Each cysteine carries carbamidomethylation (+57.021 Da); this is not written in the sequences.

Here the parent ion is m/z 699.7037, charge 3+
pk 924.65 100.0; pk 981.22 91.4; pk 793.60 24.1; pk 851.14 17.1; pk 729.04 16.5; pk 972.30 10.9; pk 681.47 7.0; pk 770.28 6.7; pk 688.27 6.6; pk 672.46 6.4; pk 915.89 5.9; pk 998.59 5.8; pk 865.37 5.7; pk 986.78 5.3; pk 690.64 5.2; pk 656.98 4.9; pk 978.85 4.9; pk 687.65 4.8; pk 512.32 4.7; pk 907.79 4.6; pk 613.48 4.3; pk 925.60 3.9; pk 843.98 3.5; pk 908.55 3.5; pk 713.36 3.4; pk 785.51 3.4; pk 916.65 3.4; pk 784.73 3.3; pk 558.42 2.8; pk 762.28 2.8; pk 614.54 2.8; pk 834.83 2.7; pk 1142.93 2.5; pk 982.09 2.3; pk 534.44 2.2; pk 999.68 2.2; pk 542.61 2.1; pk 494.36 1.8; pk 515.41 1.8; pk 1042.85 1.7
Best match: K[Label:13C(6)15N(2)]LFDEFR[Label:13C(6)15N(4)]ETQINFQQK[Label:13C(6)15N(2)], probability 99%
Elemental formula: C76[13C]18H143N17[15N]8O28
Theoretical neutral mass: 2096.0901 Da
Matched intensity: 73%
Bond coverage: 9 of 15
From protein: UPF0342 protein NWMN_1737 (NWMN_1737, A6QI27)
Protein positions: 40-55
Taxon: Staphylococcus aureus
Interpreted peaks:
b4 512.32
y4 558.42
b10++ 656.98
y5 672.46
b11++ 713.36
y11++ 729.04
y6 785.51
y12++ 793.60
b13++ 843.98
y13++ 851.14
y14++ 924.65
b15++ or y15-H2O++ 972.30
y15++ 981.22

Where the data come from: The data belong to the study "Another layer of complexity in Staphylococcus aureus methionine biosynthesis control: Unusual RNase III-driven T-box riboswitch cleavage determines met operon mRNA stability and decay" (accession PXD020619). The sample material stems from Staphylococcus aureus subsp. aureus str. Newman. The study examines how a T-box riboswitch and RNase III/RNase J-mediated RNA decay control the methionine biosynthesis operon metICFE-mdh in Staphylococcus aureus. For proteomics, bacteria grown in chemically defined medium without methionine were given methionine and sampled over time, both for label-free protein quantification and for protein half-life determination by a SILAC-style heavy/light arginine and lysine medium switch. The peptides come from proteins digested with trypsin. Expect fragment mass errors of up to 0.5 m/z.